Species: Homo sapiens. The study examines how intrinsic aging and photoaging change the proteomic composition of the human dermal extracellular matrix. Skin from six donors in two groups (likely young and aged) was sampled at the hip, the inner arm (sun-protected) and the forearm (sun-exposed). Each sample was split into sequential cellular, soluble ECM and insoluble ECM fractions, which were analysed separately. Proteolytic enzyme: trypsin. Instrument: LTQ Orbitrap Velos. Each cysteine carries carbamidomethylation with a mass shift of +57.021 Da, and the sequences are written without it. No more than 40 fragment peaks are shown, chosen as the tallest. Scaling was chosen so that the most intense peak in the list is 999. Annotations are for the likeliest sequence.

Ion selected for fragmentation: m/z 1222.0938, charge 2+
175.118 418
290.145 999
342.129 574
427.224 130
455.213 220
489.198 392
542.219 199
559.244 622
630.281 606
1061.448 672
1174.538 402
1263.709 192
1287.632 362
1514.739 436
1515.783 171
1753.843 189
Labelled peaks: {"175.118": "y1", "290.145": "y2", "559.244": "y5", "630.281": "y6", "1061.448": "y10", "1174.538": "y11", "1514.739": "y14", "489.198": "b4", "542.219": "y5-NH3", "1753.843": "y16-NH3", "342.129": "int(PED)", "455.213": "int(PEDL)"}
Possible identities:
  FPEDLAQQNLIISNTEAPGDDR | 90%
Mods: none
Monoisotopic mass: 2442.1663 Da
Error: +2.8 ppm
Bond coverage: 8 of 21
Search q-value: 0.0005
Residues whose order the peaks leave open: F1-D4, L5-Q8, N9-I11, S13-E16, P18-D20